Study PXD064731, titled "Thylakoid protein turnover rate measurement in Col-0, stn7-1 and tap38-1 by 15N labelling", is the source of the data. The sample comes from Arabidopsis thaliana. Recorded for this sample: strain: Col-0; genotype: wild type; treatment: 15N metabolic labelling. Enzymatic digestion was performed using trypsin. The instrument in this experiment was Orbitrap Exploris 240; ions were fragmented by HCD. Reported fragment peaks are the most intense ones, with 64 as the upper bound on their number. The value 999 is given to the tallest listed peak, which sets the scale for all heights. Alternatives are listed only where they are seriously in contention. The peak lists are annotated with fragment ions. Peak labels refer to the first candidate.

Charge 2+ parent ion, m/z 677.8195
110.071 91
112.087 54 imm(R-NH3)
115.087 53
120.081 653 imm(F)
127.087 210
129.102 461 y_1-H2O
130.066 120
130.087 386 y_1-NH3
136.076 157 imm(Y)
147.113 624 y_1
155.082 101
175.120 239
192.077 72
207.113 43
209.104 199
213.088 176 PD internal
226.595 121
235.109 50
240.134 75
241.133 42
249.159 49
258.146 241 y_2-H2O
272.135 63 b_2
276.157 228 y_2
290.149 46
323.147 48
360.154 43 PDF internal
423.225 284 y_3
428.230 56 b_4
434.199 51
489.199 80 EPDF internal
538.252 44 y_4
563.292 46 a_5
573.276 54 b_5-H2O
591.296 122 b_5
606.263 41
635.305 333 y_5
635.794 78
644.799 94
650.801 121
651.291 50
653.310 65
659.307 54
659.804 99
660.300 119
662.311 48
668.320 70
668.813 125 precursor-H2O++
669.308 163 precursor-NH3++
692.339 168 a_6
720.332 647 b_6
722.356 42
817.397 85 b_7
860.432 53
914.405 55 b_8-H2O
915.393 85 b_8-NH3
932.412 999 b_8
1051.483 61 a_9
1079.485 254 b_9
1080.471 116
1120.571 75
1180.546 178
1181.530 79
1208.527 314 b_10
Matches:
1. RDGVYEPDFEK (99%)
Chemical formula: C60H87N15O21
Monoisotopic mass: 1353.6201 Da
Explained intensity: 70%
Bond coverage: 8 of 10
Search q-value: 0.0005
Precursor neutral mass: 1353.624 Da
Termini: one end was not made by the enzyme